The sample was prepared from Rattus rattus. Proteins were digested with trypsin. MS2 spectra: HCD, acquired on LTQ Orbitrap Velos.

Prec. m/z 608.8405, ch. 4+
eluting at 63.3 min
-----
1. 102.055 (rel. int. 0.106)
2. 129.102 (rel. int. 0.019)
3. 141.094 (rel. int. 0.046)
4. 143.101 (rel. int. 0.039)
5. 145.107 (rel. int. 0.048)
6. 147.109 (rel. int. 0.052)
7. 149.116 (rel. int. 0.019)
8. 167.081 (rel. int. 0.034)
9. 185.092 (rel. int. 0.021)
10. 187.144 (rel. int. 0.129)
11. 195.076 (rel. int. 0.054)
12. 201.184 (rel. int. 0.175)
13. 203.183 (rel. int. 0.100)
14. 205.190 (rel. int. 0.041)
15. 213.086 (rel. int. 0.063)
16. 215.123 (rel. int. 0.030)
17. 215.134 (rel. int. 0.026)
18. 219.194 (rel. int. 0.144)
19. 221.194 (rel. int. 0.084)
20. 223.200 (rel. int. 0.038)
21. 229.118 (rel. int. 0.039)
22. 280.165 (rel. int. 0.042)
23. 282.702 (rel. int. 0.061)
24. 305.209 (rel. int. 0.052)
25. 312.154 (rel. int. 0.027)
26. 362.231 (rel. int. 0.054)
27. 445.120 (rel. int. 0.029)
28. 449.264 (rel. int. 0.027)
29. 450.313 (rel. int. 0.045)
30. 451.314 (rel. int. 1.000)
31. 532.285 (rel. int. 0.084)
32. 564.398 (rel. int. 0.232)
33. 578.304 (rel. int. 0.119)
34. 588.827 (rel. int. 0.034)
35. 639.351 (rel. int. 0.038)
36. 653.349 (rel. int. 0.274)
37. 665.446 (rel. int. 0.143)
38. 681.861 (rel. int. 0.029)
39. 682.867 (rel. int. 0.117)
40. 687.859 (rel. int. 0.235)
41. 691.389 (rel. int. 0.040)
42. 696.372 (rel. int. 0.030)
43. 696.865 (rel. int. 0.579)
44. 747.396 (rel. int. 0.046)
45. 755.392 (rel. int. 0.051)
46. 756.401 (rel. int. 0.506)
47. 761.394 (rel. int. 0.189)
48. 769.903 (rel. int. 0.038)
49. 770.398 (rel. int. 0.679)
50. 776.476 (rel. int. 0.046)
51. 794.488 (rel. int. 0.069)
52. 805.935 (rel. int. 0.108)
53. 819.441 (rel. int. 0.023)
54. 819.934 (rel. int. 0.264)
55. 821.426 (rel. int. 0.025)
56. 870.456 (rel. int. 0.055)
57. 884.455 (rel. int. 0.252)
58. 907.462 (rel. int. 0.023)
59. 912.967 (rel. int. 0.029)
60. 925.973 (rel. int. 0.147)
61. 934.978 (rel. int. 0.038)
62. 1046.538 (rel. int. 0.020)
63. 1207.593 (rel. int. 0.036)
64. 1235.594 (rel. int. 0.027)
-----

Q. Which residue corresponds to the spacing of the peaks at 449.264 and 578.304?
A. gap=129.040; residue=glutamate (E); residue mass=129.043

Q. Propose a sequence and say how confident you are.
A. (itraq8)-GSELSERIESFVETLK(itraq8)
P(correct): 0.99

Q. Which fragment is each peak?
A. 451.31 y1 | 564.40 y2 | 282.70 y2²⁺ | 665.45 y3 | 794.49 y4 | 362.23 b1 | 449.26 b2 | 578.30 b3 | 691.39 b4 | 907.46 b6 | 532.29 b7²⁺ | 588.83 b8²⁺ | 653.35 b9²⁺ | 696.87 b10²⁺ | 770.40 b11²⁺ | 819.93 b12²⁺ | 884.46 b13²⁺ | 934.98 b14²⁺ | 776.48 y4-H2O | 819.44 y11-NH3²⁺ | 1046.54 b7-NH3 | 687.86 b10-H2O²⁺ | 761.39 b11-H2O²⁺ | 925.97 b14-H2O²⁺ | 187.14 int. TL-CO | 215.13 int. TL | 229.12 int. VE | 102.06 imm E | 305.21 intact tag

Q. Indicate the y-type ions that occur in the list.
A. y1, y2, y3 and y4.

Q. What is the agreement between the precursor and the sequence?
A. A theoretical m/z of 608.8428 puts the error at -3.7 ppm.